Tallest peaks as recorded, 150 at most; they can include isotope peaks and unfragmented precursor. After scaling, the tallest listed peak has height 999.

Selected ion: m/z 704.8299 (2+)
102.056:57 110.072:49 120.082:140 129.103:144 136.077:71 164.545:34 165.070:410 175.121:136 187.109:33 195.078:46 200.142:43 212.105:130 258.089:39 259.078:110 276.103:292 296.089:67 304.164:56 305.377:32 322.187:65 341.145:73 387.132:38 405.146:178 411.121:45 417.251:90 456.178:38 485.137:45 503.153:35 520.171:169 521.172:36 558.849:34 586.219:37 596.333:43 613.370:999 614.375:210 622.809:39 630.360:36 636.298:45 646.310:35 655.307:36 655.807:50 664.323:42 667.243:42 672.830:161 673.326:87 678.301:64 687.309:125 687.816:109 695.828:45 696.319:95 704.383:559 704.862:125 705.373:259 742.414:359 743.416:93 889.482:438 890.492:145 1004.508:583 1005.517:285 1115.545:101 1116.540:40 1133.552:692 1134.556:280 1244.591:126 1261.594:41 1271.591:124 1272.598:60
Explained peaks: {"175.121": "y1 +R", "304.164": "y2 +E", "417.251": "y3 +L", "613.370": "y5 +PV", "742.414": "y6 +E", "889.482": "y7 +F", "1004.508": "y8 +D", "1133.552": "y9 +E", "276.103": "b2 +M(ox)Q", "405.146": "b3 +E", "520.171": "b4 +D", "667.243": "b5 +F", "1115.545": "y9-H2O", "1244.591": "y10-NH3", "212.105": "b2-CH4SO", "258.089": "b2-H2O", "259.078": "b2-NH3", "341.145": "b3-CH4SO", "387.132": "b3-H2O", "456.178": "b4-CH4SO", "672.830": "parent-CH4SO^2", "695.828": "parent-H2O^2", "696.319": "parent-NH3^2", "102.056": "immonium E", "120.082": "immonium F", "521.172": "b4 M+1", "614.375": "y5 M+1", "673.326": "parent-CH4SO^2 M+1", "743.416": "y6 M+1", "890.492": "y7 M+1", "1005.517": "y8 M+1", "1116.540": "y9-H2O M+1", "1134.556": "y9 M+1"}
Assignment: M(ox)QEDFEPVLER
Certainty: 0.99
Theoretical neutral mass: 1407.6340 Da | Mass error: +8.0 ppm | Cleavages seen: 8 of 10 | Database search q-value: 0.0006 | Observed mass: 1407.645 Da | Residues whose order the peaks leave open: M1-Q2, P7-V8

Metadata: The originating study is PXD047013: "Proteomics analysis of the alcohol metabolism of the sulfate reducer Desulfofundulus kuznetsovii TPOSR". Origin (species): Desulfofundulus sp. TPOSR. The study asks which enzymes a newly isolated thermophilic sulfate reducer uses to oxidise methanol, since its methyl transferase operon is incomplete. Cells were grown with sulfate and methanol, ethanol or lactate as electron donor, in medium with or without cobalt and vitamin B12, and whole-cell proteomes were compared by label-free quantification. Proteolytic enzyme: trypsin. Note that the data were acquired on Orbitrap Exploris 480 with HCD fragmentation.